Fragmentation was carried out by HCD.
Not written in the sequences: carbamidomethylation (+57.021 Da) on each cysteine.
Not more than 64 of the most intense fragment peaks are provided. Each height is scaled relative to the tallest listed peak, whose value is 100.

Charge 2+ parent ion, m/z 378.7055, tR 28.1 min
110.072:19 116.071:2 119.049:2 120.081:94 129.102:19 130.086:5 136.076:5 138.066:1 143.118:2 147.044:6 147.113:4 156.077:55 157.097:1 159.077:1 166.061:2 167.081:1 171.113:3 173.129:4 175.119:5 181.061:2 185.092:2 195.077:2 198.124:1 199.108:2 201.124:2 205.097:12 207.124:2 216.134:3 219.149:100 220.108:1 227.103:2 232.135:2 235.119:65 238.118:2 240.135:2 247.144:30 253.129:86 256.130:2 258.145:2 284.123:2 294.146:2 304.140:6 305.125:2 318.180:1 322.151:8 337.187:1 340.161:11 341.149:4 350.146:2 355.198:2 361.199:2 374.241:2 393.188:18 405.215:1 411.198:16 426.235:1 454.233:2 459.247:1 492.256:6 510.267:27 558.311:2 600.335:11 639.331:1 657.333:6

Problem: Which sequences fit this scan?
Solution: VFVASPH, very high

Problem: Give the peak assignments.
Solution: 219.15 a(2); 120.08 imm. F; 253.13 y(2); 235.12 y(2)-H2O; 156.08 y(1); 247.14 b(2); 510.27 y(5); 110.07 imm. H; 393.19 y(4)-H2O; 411.20 y(4); 340.16 y(3); 322.15 y(3)-H2O; 657.33 y(6); 492.26 y(5)-H2O; 171.11 VA internal; 258.15 VAS internal; 256.13 ASP internal; 185.09 SP internal; 355.20 VASP internal; 143.12 VA-CO internal; 238.12 ASP-H2O internal; 240.14 VAS-H2O internal; 318.18 FVA internal; 405.22 FVAS internal; 159.08 AS internal; 138.07 y(1)-H2O; 639.33 y(6)-H2O; 167.08 SP-H2O internal; 157.10 SP-CO internal